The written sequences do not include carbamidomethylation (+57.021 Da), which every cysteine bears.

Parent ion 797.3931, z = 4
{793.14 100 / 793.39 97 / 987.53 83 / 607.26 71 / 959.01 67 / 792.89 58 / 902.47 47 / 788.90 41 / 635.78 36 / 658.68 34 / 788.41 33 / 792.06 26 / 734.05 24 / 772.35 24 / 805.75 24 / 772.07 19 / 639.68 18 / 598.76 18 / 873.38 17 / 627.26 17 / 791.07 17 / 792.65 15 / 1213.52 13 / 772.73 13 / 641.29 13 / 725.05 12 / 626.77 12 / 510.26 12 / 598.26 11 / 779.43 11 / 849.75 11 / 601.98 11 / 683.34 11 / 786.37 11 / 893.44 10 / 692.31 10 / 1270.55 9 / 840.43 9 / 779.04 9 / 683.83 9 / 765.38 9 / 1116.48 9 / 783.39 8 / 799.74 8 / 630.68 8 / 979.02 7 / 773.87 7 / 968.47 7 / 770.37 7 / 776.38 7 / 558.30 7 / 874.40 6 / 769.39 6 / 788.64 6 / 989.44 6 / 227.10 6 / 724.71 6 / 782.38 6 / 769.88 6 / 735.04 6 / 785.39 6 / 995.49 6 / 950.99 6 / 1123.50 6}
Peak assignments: 510.26 = y4 | 641.29 = y5 +M | 873.38 = y7 +TM | 1116.48 = y9 +EN | 1213.52 = y10 +P | 607.26 = y10²⁺ | 1270.55 = y11 +G | 635.78 = y11²⁺ | 692.31 = y12²⁺ +L | 558.30 = b16³⁺ | 902.47 = b17²⁺ +M | 601.98 = b17³⁺ | 959.01 = b18²⁺ +L | 639.68 = b18³⁺ | 987.53 = b19²⁺ +G | 658.68 = b19³⁺ | 734.05 = b21³⁺ +PE | 772.07 = b22³⁺ +N | 805.75 = b23³⁺ +T | 598.26 = y10-H2O²⁺ | 598.76 = y10-NH3²⁺ | 626.77 = y11-H2O²⁺ | 627.26 = y11-NH3²⁺ | 979.02 = b19-NH3²⁺ | 792.89 = prec-H2O⁴⁺ | 793.14 = prec-NH3⁴⁺ | 227.10 = internal PE | 793.39 = prec-NH3⁴⁺ M+1
Best hit: ENLGPKPTIFGHRGAPMLGPENTMMSFEK (prob. 90%)
Modifications: none
Mass error: -0.9 ppm
Bond coverage: 10 of 28
Order taken from the database: E1-P16, S26-K29

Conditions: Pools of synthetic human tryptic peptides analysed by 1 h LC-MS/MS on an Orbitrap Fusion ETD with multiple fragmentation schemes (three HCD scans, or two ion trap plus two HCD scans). Ion dissociation was performed by HCD. Sample: chemically synthesised peptides.